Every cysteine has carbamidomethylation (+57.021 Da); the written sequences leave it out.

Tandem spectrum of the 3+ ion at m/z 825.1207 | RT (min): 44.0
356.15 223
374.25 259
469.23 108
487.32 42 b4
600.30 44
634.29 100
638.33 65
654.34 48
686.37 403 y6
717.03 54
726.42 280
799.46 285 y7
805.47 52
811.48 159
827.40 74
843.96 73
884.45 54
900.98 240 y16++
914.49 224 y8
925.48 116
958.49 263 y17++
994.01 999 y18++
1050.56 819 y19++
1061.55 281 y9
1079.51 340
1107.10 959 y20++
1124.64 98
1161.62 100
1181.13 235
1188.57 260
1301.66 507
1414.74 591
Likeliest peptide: IFLIADDRIQGAVFDLPEEIAK
Match probability: 90%
PTMs: none | Chemical formula: C114H181N27O34 | Precursor error: +5.6 ppm

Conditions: Derived from Arabidopsis thaliana. The digesting enzyme was trypsin. Instrument: Q Exactive.